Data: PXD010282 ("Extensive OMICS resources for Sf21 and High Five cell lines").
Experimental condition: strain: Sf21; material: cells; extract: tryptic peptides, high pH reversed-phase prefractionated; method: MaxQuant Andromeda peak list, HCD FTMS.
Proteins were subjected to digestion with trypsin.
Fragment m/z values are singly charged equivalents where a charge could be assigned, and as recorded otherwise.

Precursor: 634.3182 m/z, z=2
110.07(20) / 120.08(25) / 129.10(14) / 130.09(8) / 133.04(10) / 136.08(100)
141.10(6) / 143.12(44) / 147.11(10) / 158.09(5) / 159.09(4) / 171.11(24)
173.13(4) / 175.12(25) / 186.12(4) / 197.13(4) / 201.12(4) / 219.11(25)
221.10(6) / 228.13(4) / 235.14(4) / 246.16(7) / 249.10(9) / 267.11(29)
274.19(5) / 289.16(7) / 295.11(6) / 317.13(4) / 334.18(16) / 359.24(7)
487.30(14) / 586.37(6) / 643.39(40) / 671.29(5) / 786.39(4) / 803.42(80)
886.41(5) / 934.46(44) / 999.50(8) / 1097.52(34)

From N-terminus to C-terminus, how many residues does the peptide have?
Residues: 11.

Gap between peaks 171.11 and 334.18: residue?
The gap amounts to 163.07; the matching residue is tyrosine (Y) at residue mass 163.06.

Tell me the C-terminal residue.
R, that is, arginine.

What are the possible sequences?
AVYMC[+57.0215]GVQLAR, 99%

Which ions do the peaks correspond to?
m/z 175.12: y1
m/z 246.16: y2
m/z 359.24: y3
m/z 487.30: y4
m/z 586.37: y5
m/z 643.39: y6
m/z 803.42: y7
m/z 934.46: y8
m/z 1097.52: y9
m/z 171.11: b2
m/z 334.18: b3
m/z 158.09: y1-NH3
m/z 786.39: y7-NH3
m/z 143.12: a2
m/z 228.13: internal VQ
m/z 267.11: internal YM-CO
m/z 295.11: internal YM
m/z 317.13: internal C[+57.0215]GV
m/z 133.04: imm C(cam)
m/z 136.08: imm Y

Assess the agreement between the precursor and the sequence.
Calculated m/z 634.3179 implies an error of +0.4 ppm.

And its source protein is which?
Transcription elongation factor SPT6 (LOC126911992, A0A9R0F0C7, Spodoptera frugiperda), residues 594 to 604 (other genes whose proteins hold it: 2).

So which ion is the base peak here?
You are looking at imm Y at m/z 136.08, which corresponds to the immonium ion of tyrosine.

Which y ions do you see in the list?
y1, y2, y3, y4, y5, y6, y7, y8 and y9.